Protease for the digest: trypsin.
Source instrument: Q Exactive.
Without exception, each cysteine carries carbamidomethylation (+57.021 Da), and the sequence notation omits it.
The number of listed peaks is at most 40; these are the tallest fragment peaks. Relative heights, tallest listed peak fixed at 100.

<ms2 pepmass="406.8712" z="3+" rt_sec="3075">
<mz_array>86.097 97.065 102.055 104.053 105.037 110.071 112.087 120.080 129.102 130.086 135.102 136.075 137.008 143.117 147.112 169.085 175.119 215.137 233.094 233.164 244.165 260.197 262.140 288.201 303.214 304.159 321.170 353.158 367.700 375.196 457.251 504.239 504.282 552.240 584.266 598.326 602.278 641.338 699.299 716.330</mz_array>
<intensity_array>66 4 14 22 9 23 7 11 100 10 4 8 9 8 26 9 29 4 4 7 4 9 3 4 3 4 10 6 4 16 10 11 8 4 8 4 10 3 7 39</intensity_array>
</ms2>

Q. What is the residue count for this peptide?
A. Peptide length = 11 residues.

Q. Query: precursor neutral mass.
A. Neutral mass: 1217.592 Da; formula: (m/z − 1.00728) × 3.

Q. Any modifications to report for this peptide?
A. Modifications to report: none.

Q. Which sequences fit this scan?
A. KGGEETLEAER
Reliability: 98%

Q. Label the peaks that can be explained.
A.
mz,ion
175.119,y1
304.159,y2
375.196,y3
504.239,y4
602.278,b6
584.266,b6-H2O
86.097,Imm-L/I
102.055,Imm-E
112.087,Imm-R-NH3

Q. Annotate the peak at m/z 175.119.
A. m/z 175.119 is assigned as y1, that is, the last residue (R), charge 1+.

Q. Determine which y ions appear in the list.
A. y1, y2, y3 and y4.

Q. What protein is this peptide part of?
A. Paralemmin 3 (PALM3, F7FV52, Macaca mulatta), residues 523 to 533 (shared; other genes: 1).